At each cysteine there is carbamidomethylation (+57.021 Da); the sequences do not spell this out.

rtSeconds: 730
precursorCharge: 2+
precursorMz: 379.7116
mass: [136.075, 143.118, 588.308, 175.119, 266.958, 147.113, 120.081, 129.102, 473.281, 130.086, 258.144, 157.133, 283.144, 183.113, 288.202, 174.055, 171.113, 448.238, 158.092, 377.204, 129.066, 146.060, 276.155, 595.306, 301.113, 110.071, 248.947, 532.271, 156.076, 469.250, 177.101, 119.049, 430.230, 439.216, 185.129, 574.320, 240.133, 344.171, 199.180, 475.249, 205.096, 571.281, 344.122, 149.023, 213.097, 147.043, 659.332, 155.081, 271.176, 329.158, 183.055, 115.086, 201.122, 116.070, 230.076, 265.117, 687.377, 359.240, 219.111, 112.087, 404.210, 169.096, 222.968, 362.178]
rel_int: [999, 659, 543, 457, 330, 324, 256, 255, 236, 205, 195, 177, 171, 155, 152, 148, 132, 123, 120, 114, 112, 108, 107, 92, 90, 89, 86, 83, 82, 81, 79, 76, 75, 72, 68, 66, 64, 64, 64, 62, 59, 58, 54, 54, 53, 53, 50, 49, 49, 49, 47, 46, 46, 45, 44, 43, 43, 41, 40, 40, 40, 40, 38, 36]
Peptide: AVDNALR (prob. 99%)
PTMs: none; Chemical formula: C31H55N11O11; Theoretical neutral mass: 757.4083 Da; Error: +0.5 ppm; Backbone bonds with an ion: 6 of 6; Observed mass: 757.409 Da
Ions assigned: 143.118 -> a2+, 588.308 -> y5+, 175.119 -> y1+, 473.281 -> y4+, 258.144 -> a3+, 288.202 -> y2+, 171.113 -> b2+, 158.092 -> y1-NH3+, 301.113 -> int DNA, 571.281 -> y5-NH3+, 271.176 -> y2-NH3+, 687.377 -> y6+, 359.240 -> y3+, 112.087 -> Imm-R-NH3

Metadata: The peptides come from proteins digested with trypsin. The mass spectrometer used was Q Exactive, with HCD as the fragmentation method.